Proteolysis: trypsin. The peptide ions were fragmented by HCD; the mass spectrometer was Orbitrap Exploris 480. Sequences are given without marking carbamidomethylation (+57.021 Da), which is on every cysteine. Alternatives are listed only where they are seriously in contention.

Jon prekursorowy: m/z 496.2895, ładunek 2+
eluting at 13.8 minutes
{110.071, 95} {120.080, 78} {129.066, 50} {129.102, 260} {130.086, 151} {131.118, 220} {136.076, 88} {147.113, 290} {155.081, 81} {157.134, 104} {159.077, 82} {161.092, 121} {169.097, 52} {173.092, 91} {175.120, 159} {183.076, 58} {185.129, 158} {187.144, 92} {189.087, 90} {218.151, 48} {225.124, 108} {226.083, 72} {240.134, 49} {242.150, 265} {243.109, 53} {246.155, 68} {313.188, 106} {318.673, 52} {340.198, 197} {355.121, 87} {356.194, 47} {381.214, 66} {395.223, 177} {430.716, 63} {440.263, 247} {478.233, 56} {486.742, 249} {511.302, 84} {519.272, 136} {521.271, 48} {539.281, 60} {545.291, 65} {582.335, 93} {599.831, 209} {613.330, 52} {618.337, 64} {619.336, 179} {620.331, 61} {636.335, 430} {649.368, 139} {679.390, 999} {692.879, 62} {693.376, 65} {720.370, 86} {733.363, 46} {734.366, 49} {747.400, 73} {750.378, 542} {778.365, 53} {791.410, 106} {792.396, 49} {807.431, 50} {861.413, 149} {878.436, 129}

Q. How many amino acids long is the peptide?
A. Its length is 10 residues.

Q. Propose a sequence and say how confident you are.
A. {"IAQPAAPPAR": "99%"}

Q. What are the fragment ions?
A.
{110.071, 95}[?] {120.080, 78}[?] {129.066, 50}[?] {129.102, 260}[?] {130.086, 151}[?] {131.118, 220}[?] {136.076, 88}[?] {147.113, 290}[?] {155.081, 81}[?] {157.134, 104}[a2] {159.077, 82}[?] {161.092, 121}[?] {169.097, 52}[?] {173.092, 91}[?] {175.120, 159}[y1] {183.076, 58}[?] {185.129, 158}[b2] {187.144, 92}[?] {189.087, 90}[?] {218.151, 48}[?] {225.124, 108}[?] {226.083, 72}[?] {240.134, 49}[int(PAA)] {242.150, 265}[?] {243.109, 53}[?] {246.155, 68}[y2] {313.188, 106}[b3] {318.673, 52}[?] {340.198, 197}[y7^2] {355.121, 87}[?] {356.194, 47}[?] {381.214, 66}[?] {395.223, 177}[?] {430.716, 63}[?] {440.263, 247}[y4] {478.233, 56}[?] {486.742, 249}[?] {511.302, 84}[y5] {519.272, 136}[?] {521.271, 48}[?] {539.281, 60}[?] {545.291, 65}[?] {582.335, 93}[y6] {599.831, 209}[?] {613.330, 52}[?] {618.337, 64}[?] {619.336, 179}[?] {620.331, 61}[?] {636.335, 430}[?] {649.368, 139}[b7] {679.390, 999}[y7] {692.879, 62}[?] {693.376, 65}[?] {720.370, 86}[?] {733.363, 46}[?] {734.366, 49}[?] {747.400, 73}[?] {750.378, 542}[?] {778.365, 53}[?] {791.410, 106}[?] {792.396, 49}[?] {807.431, 50}[?] {861.413, 149}[?] {878.436, 129}[?]

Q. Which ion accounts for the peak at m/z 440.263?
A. m/z 440.263, ion y4, the last 4 residues (PPAR), charge 1+.

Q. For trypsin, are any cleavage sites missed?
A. Count: 0.

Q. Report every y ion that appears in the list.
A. y1, y2, y4, y5, y6 and y7.

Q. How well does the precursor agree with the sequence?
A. Calc. m/z 496.2878, error +3.4 ppm.